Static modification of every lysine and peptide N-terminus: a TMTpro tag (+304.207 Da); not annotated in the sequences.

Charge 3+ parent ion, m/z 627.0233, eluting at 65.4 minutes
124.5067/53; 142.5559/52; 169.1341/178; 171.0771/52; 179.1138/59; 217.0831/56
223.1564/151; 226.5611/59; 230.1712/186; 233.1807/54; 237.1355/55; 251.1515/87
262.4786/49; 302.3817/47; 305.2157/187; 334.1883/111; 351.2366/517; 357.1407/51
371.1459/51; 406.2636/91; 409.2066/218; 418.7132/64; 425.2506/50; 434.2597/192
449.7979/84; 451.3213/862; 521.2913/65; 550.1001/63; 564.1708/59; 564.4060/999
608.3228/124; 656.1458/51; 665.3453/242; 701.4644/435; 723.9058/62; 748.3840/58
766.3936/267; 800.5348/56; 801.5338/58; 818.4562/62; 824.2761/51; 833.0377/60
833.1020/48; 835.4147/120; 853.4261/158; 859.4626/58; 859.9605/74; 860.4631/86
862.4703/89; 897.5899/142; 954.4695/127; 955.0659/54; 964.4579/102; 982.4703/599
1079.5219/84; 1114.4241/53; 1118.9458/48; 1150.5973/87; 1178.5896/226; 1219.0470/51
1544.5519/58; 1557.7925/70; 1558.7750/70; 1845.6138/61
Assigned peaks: 217.08 internal-SE, 223.16 internal-HL-CO, 237.14 internal-VH, 251.15 internal-HL, 305.22 cleaved tag, 334.19 internal-PVH, 351.24 y3²⁺, 406.26 a1, 434.26 b1, 451.32 y1, 521.29 b2, 564.41 y2, 608.32 b3, 665.35 b4, 701.46 y3, 748.38 b5-H2O, 766.39 b5, 800.53 y4, 835.41 b6-H2O, 853.43 b6, 897.59 y5, 954.47 a7, 964.46 b7-H2O, 982.47 b7, 1079.52 b8, 1150.60 a9, 1178.59 b9
What it could be:
* ESSGTSEPVHLK	99%
Source protein: Ras GTPase-activating protein 2 (Rasa2, P58069) | Residues: 595-606 | Species: Mus musculus | Precursor neutral mass: 1878.048 Da | Order not fixed by the main ion series: none

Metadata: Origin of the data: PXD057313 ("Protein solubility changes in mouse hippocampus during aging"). Taxonomy: Mus musculus. The study examines how protein solubility changes in the mouse hippocampus during aging, profiling soluble and insoluble protein fractions. Samples from different ages and fractions were labelled with 18-plex TMT, pooled, and fractionated by basic pH reverse phase chromatography, so each run holds all conditions. Sample details: run type: fraction series; material: hippocampus; fraction: 34. Digest: trypsin. Acquired on Orbitrap Exploris 480 with HCD.